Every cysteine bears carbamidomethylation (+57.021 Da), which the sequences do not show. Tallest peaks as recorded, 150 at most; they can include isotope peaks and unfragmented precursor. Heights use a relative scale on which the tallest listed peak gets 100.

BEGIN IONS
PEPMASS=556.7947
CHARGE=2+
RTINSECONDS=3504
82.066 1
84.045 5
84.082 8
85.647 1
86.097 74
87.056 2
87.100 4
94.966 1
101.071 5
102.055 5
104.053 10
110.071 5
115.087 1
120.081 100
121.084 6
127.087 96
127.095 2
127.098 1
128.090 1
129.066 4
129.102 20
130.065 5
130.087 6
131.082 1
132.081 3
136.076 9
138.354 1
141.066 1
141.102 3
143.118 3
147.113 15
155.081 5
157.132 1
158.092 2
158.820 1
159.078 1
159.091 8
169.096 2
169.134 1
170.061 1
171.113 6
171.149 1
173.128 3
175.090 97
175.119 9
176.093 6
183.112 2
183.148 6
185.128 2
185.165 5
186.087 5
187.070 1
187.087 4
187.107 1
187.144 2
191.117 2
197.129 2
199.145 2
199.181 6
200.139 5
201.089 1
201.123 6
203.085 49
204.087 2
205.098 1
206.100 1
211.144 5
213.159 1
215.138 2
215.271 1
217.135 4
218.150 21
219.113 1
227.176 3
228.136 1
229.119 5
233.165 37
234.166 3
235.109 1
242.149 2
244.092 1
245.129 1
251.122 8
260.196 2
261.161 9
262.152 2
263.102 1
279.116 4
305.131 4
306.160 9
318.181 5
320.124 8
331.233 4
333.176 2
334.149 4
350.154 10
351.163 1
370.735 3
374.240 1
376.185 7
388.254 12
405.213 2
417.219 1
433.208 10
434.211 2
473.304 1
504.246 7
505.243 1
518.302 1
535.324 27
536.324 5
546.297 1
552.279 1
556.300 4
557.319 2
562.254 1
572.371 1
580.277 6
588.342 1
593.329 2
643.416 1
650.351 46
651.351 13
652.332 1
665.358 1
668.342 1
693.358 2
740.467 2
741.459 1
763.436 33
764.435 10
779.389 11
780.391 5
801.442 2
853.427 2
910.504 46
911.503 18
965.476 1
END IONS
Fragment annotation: 147.11 y1, 218.15 y2, 331.23 y3, 388.25 y4, 535.32 y5, 650.35 y6, 763.44 y7, 910.50 y8, 203.09 b2, 350.15 b3, 129.10 y1-H2O, 130.09 y1-NH3, 200.14 y2-H2O, 201.12 y2-NH3, 518.30 y5-NH3, 175.09 a2, 143.12 internal GL-CO, 157.13 internal LA-CO, 171.11 internal GL, 185.13 internal LA, 205.10 internal FG, 229.12 internal ID, 233.17 internal FI-CO, 235.11 internal DF-CO, 242.15 internal GLA, 251.12 internal MF-CO, 261.16 internal FI, 263.10 internal DF, 279.12 internal MF, 318.18 internal FGL, 320.12 internal DFG, 376.19 internal FID, 433.21 internal IDFG, 84.08 Imm-K-NH3, 86.10 Imm-L/I, 104.05 Imm-M, 120.08 Imm-F, 87.10 Imm-L/I isotope, 121.08 Imm-F isotope, 176.09 a2 isotope, 204.09 b2 isotope, 234.17 internal FI-CO isotope, 434.21 internal IDFG isotope, 536.32 y5 isotope, 651.35 y6 isotope, 764.44 y7 isotope, 911.50 y8 isotope
Possible identities:
  AMFIDFGLAK [99%]
Mods: none
Calculated mass: 1111.5736 Da
Mass error: +1.1 ppm
Bond coverage: 8 of 9
Order not shown by the fragments: A1-M2

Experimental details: The sample: organism: Frankia alni; strain: ACN14a. Proteins were subjected to digestion with trypsin. Instrument = Q Exactive HF.